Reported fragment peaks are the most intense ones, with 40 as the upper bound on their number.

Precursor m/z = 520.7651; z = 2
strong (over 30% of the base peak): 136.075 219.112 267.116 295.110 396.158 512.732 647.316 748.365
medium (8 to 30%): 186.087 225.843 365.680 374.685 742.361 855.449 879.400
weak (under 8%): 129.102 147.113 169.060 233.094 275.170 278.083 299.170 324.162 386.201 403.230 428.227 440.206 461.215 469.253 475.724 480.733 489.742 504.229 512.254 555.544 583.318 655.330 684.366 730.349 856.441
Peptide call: GQLSWH(cam)QK (confidence 90%)
Mods: carbamidomethylation on H6; Formula: C46H69N15O13; Mass error: -4.1 ppm; Backbone bonds with an ion: 6 of 7; Source protein: SWI/SNF-related matrix-associated actin-dependent regulator of chromatin subfamily B member 1 (SMARCB1, Q12824); Residues: 317-324; Observed mass: 1039.516 Da
Interpreted peaks:
y1-H2O	129.102
y1	147.113
b2-NH3	169.060
b2	186.087
y2	275.170
b3	299.170
b4	386.201
y6^2	428.227
y3	469.253
prec-NH3^2	512.254
y4	655.330
y5	742.361
y6	855.449

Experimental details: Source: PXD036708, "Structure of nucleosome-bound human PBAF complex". Organism: Homo sapiens. Conditions of this sample: strain: Expi293F; material: purified recombinant PBAF complex bound to acetylated nucleosome; treatment: DSS cross-linking with ADP-BeF3. The proteins underwent trypsin digestion. Recorded with HCD fragmentation (instrument: Q Exactive).